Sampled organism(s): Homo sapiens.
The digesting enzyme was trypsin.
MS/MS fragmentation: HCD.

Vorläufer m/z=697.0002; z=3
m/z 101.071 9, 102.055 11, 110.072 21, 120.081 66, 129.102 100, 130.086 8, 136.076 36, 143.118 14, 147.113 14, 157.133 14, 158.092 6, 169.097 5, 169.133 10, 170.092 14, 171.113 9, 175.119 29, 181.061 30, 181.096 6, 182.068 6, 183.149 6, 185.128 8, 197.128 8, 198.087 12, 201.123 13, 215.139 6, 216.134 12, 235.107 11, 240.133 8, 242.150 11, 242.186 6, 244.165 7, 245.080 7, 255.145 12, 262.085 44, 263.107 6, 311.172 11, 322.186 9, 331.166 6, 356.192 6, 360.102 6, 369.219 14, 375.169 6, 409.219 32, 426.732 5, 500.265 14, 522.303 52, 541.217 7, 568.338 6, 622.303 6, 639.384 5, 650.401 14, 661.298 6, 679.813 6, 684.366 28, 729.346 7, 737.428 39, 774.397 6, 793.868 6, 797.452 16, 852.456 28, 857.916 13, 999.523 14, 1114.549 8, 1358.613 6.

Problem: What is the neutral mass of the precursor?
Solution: 2087.979 Da, obtained as 3 × (m/z − 1.00728).

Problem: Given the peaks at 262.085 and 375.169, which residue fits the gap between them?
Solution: Measured gap 113.084 versus residue mass 113.084: a match to leucine or isoleucine (L/I).

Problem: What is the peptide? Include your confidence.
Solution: NM(+15.99)IKEVDEDFDSKLSFR
Confidence: 99%

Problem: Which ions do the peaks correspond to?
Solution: 102.055 E immonium, 120.081 F immonium, 158.092 y1-NH3, 175.119 y1, 198.087 b2-CH4SO, 201.123 LS internal, 216.134 SK internal, 235.107 SF internal, 242.186 IK internal, 262.085 b2, 311.172 b3-CH4SO, 322.186 y2, 360.102 DED internal, 369.219 y6++, 375.169 b3, 409.219 y3, 426.732 y7++, 500.265 y8++, 522.303 y4, 622.303 y10++, 650.401 y5, 679.813 y11++, 729.346 y12++, 737.428 y6, 793.868 y13++, 852.456 y7, 857.916 y14++, 999.523 y8, 1114.549 y9, 1358.613 y11

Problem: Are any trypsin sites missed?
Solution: Uncut after K4 and K13; total 2.

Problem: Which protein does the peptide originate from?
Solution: EF-hand domain-containing protein D2 (EFHD2, Q96C19), residues 135 to 151.

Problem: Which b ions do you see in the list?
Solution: b2 and b3.

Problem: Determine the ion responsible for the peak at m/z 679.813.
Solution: The peak at m/z 679.813 comes from y11++, that is, the last 11 residues (DEDFDSKLSFR), charge 2+.